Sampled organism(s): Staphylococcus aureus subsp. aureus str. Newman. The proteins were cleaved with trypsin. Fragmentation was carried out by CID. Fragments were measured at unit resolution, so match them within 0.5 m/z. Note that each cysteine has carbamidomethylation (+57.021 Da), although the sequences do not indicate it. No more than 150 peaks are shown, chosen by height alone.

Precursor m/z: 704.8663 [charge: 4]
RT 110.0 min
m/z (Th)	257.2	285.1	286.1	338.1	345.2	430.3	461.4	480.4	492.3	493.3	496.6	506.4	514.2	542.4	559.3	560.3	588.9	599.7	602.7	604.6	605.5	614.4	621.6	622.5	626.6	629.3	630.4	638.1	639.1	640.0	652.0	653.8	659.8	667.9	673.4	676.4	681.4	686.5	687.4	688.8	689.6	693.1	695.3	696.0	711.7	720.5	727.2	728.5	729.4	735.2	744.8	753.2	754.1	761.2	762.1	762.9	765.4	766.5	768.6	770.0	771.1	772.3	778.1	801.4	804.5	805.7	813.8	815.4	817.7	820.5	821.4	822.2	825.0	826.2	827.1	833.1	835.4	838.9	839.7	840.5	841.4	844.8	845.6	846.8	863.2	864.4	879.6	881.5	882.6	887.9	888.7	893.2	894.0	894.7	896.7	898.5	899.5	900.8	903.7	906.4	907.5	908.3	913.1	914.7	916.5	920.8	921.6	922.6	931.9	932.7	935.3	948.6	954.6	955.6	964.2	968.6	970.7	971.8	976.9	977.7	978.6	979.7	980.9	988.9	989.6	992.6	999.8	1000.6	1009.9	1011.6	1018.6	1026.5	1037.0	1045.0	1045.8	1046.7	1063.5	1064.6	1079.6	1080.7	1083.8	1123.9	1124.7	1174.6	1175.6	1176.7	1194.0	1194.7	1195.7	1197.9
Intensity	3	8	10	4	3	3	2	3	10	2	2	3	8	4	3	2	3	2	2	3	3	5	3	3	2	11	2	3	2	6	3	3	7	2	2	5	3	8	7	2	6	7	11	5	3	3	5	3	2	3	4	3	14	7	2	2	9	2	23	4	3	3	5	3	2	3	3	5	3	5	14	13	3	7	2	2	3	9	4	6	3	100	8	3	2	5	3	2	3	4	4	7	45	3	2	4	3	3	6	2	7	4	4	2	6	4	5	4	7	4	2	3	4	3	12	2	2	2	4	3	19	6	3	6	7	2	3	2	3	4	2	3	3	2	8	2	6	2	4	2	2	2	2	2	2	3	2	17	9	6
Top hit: HFAEELLNGYK(+8)EVATNAGVK(+8)DVETR(+10) (99%)
Mods: a heavy SILAC label on K11, a heavy SILAC label on K20 and a heavy SILAC label on R25; Precursor mass error: +0.4 ppm; Protein: Putative universal stress protein SAV1710 (SAV1710, Q99TF3); Protein positions: 62-86; Measured neutral mass: 2815.436 Da; Stretches of unproven order: E4-L6, N8-Y10, E12-N16, A17-G18, V22-E23, T24-R25
Peak labels:
  285.1 b2
  286.1 y2
  514.2 y4
  629.3 y5
  630.4 y5 M+1
  727.2 b6
  754.1 y14^2
  765.4 y6
  766.5 y6 M+1
  768.6 b21^3
  821.4 y22^3
  840.5 b7
  841.4 b7 M+1
  844.8 y23^3 or b23^3
  864.4 y7
  894.0 y24^3
  992.6 y9
  1045.8 y19^2
  1174.6 b10